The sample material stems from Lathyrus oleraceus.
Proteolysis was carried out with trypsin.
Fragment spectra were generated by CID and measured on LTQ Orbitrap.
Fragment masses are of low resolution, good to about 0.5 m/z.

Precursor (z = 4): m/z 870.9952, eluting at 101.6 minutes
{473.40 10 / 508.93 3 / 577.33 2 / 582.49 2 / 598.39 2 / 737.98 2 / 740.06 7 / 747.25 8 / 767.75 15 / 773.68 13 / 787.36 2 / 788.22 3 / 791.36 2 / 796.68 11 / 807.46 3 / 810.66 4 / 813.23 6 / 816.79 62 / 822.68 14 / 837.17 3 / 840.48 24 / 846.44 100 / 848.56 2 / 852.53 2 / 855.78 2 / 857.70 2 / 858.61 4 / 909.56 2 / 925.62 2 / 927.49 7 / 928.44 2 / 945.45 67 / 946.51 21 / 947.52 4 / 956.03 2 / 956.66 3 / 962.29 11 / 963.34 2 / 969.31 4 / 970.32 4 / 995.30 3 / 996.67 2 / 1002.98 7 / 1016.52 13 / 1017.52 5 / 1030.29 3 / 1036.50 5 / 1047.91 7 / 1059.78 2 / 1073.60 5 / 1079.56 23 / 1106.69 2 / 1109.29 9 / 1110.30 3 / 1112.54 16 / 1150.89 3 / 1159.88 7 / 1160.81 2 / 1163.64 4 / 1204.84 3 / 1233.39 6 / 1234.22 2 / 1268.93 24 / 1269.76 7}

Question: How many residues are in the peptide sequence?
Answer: Length: 35 residues.

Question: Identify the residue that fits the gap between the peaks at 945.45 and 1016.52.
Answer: The observed gap, 71.07, agrees with the residue mass of alanine (A), 71.04.

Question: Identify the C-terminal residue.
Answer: Lysine (K).

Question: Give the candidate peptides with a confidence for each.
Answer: IGGIGTVPVGRVETGVVKPGMLVTFAPTGLTTEVK
Estimated confidence: 99%
Lower-ranked matches: n/a

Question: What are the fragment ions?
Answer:
473.40 y9++
577.33 y5+
598.39 b7+
747.25 y7+
773.68 b24+++
796.68 b17++
816.79 b25-H2O+++ or b25-NH3+++
822.68 b25+++
846.44 b26+++
848.56 y8+
927.49 y9-H2O+
945.45 y9+
946.51 y9+ M+1
1016.52 y10+
1017.52 y10+ M+1
1059.78 b22++
1079.56 b33+++ or y32-H2O+++
1106.69 b12+
1109.29 b23++
1112.54 b34+++
1163.64 y11+
1233.39 b25++
1268.93 b26++

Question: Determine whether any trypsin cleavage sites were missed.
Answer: 1, located after R11.

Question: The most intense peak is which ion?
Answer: The peak at m/z 846.44 is assigned to b26+++, which represents the first 26 residues (IGGIGTVPVGRVETGVVKPGMLVTFA), charge 3+.